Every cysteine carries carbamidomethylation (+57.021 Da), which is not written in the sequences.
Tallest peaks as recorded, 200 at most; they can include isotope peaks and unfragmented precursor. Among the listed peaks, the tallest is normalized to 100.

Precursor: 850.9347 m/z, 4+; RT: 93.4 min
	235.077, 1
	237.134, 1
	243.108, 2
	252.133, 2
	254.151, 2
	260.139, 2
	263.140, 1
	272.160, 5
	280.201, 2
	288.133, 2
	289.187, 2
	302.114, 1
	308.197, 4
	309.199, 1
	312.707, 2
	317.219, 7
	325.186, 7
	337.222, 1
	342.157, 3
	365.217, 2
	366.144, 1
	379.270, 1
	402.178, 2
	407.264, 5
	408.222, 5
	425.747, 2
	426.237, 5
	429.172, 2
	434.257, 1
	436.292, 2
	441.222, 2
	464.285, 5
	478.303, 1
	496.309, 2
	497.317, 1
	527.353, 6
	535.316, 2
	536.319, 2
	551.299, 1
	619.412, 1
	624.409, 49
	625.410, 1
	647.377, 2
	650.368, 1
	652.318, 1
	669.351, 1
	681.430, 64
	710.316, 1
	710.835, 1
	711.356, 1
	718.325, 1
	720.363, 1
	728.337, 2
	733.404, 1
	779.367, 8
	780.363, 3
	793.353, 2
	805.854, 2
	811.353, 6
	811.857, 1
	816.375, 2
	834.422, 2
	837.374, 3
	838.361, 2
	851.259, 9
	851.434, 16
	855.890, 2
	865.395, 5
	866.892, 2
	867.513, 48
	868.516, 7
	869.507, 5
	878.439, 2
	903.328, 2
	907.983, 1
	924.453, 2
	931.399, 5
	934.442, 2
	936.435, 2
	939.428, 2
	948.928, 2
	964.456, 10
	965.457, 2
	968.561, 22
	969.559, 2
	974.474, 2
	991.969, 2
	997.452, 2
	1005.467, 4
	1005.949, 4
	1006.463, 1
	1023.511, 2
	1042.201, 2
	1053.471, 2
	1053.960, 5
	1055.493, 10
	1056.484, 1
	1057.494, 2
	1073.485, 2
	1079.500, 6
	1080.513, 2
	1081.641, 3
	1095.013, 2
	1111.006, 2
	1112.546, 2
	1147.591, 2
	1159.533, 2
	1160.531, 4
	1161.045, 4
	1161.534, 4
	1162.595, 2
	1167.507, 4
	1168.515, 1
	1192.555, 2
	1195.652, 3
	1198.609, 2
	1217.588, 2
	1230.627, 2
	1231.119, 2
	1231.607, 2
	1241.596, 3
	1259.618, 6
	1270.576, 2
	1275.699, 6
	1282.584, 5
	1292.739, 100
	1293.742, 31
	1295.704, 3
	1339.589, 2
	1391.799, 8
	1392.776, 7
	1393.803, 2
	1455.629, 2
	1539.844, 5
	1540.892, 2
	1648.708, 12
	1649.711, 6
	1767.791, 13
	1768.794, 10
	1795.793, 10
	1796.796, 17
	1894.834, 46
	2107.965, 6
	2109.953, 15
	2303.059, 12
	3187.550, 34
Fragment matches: 1292.739 -> y12; 681.430 -> y7; 624.409 -> y6; 867.513 -> y8; 1293.742 -> y12 13C; 968.561 -> y9; 2303.059 -> b21-NH3; 1391.799 -> y13; 317.219 -> y3; 868.516 -> y8 13C; 325.186 -> PNL internal; 1275.699 -> y12-NH3; 527.353 -> y5; 272.160 -> b3; 426.237 -> PNLT internal; 407.264 -> PPIV internal; 1005.467 -> b18²⁺; 1160.531 -> b21²⁺; 308.197 -> PPI internal; 342.157 -> GHF internal; 1081.641 -> y10; 365.217 -> GPPI internal; 425.747 -> y8-NH3²⁺; 1095.013 -> b20-NH3²⁺; 260.139 -> TW-CO internal; 254.151 -> b3-H2O; 969.559 -> y9 13C; 924.453 -> b9-H2O; 312.707 -> y6²⁺; 441.222 -> GHFV internal; 243.108 -> GQG internal; 252.133 -> GPP internal; 288.133 -> TW internal; 625.410 -> y6 13C; 434.257 -> y8²⁺; 237.134 -> HV internal; 478.303 -> PPIVA internal; 309.199 -> PPI internal 13C; 302.114 -> DW internal
Call: TIGQGADWLHVDIM(ox)DGHFVPNLTWGPPIVAK
Probability correct: 90%
Modified residues: oxidation on M14
Formula: C157H234N40O43S
Calculated mass: 3399.7074 Da
Precursor mass error: +0.7 ppm
Share of listed intensity explained: 49%
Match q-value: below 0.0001
Organism: Sordaria macrospora

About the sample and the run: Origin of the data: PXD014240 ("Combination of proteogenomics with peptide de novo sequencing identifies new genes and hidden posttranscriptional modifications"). Material from Sordaria macrospora was analysed. Recorded for this sample: strain: R19027 (wild type); genotype: wild type; genome: PRJNA391581; material: mycelium; time: 7 days; medium: BMM liquid medium; method: trypsin digestion, pH 8. The peptides come from proteins digested with trypsin.